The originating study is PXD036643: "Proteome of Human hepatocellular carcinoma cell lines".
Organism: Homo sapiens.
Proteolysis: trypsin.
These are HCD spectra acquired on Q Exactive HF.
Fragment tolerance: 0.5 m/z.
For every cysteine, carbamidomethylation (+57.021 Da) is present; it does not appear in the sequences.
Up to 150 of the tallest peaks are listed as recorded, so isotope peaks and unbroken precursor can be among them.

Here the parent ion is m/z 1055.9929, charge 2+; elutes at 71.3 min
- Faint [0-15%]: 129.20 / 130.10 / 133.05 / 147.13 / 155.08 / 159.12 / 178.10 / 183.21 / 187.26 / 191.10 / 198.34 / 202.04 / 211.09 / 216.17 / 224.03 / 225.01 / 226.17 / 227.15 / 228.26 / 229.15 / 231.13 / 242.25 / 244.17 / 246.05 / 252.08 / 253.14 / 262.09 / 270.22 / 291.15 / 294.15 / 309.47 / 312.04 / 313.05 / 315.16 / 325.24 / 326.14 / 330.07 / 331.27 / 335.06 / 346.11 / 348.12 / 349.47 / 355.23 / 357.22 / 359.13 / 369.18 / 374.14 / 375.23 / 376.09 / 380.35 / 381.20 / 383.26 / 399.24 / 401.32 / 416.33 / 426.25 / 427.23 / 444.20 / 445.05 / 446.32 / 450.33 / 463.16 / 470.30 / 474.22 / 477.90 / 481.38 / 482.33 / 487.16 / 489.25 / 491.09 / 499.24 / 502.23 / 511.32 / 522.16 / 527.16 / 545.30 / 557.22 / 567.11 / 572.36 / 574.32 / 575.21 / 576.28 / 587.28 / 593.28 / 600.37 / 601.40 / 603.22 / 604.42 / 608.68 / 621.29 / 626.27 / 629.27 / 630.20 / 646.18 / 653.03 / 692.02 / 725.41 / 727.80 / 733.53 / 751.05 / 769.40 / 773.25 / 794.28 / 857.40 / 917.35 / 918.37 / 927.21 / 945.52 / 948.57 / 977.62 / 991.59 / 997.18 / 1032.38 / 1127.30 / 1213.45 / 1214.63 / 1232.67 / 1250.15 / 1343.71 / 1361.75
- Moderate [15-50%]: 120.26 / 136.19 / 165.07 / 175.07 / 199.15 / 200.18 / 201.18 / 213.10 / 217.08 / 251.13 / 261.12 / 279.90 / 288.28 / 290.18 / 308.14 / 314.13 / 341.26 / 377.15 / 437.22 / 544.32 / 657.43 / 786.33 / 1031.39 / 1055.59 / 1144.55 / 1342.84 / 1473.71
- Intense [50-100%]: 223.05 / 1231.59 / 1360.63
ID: FCESNIESLNMELQQLR 99%
Modifications: only the fixed ones; Formula: C88H143N25O31S2; Calculated monoisotopic mass: 2109.9823 Da; Share of listed intensity explained: 29%; Bonds covered: 14 of 16; Taxon: Homo sapiens
Fragment annotation:
| m/z | ion |
|---|---|
| 1360.63 | y11+ |
| 1231.59 | y10+ |
| 308.14 | b2+ |
| 1031.39 | y8+ |
| 175.07 | y1+ |
| 657.43 | y5+ |
| 786.33 | y6+ |
| 1144.55 | y9+ |
| 288.28 | y2+ |
| 437.22 | b3+ |
| 290.18 | b2-H2O+ |
| 544.32 | y4+ |
| 1473.71 | y12+ |
| 416.33 | y3+ |
| 917.35 | y7+ |
| 1361.75 | y11+ isotope |
| 918.37 | y7+ isotope |
| 1032.38 | y8+ isotope |
| 1232.67 | y10+ isotope |
| 621.29 | b5-NH3+ |
| 545.30 | y4+ isotope |
| 769.40 | y6-NH3+ |
| 527.16 | y4-NH3+ |
| 270.22 | y2-H2O+ |